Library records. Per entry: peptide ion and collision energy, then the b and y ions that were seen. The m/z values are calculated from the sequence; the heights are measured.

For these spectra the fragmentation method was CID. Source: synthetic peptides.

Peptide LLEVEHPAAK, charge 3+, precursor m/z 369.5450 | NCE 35
pk 193.624 3 <y4++>, pk 227.175 39 <b2>,
pk 262.153 1 <y5++>, pk 326.674 3 <y6++>,
pk 356.218 3 <b3>, pk 361.198 3 <b6++>,
pk 376.208 6 <y7++>, pk 386.240 8 <y4>,
pk 440.730 100 <y8++>, pk 497.272 29 <y9++>,
pk 523.299 4 <y5>, pk 652.341 5 <y6>

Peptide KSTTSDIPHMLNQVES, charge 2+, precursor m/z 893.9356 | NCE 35
pk 505.262 1 <b5>, pk 576.262 3 <y5>,
pk 584.295 3 <y10++>, pk 606.308 2 <b11++>,
pk 620.289 13 <b6>, pk 663.330 4 <b12++>,
pk 689.346 5 <y6>, pk 727.359 18 <b13++>,
pk 733.373 42 <b7>, pk 776.893 51 <b14++>,
pk 786.372 5 <y14++>, pk 820.387 11 <y7>,
pk 829.888 3 <y15++>, pk 830.425 4 <b8>,
pk 841.414 100 <b15++>, pk 957.446 4 <y8>,
pk 967.484 9 <b9>, pk 1054.499 55 <y9>,
pk 1098.525 10 <b10>, pk 1167.583 10 <y10>,
pk 1211.609 9 <b11>, pk 1282.610 2 <y11>,
pk 1325.652 3 <b12>, pk 1369.642 2 <y12>,
pk 1453.710 1 <b13>, pk 1658.769 2 <y15>